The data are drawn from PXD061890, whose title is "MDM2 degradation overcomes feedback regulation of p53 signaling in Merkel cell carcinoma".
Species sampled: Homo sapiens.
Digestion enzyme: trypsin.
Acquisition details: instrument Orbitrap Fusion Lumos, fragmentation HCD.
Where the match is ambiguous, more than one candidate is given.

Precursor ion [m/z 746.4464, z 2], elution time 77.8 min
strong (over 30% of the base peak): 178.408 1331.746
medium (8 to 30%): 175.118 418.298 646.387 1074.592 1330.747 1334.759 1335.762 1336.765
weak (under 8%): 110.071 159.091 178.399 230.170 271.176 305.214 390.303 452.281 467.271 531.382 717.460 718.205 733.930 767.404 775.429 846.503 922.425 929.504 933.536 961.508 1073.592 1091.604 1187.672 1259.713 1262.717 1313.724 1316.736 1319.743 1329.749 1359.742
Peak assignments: y1 +R (175.12) | y6 (646.39) | y7 +E (775.43) | y8 +W (961.51) | y9 +L (1074.59) | b1 +[TMTpro]-I (418.30) | b2 +L (531.38) | b3 +W (717.46) | b4 +E (846.50) | b5 +S (933.54) | b7 +AS (1091.60) | y2-NH3 (271.18) | b7-H2O (1073.59) | a1 (390.30) | imm. W (159.09) | whole tag (305.21)
Matches:
#1 [TMTpro]-ILWESASLLR (prob. 0.99)
Error: +0.1 ppm; Explained intensity: 27%; Backbone bonds with an ion: 7 of 9; Protein: Complement C3 (C3, Q2UVX4); Location: 1310-1319; Observed mass: 1490.878 Da; Residues whose order the peaks leave open: A6-S7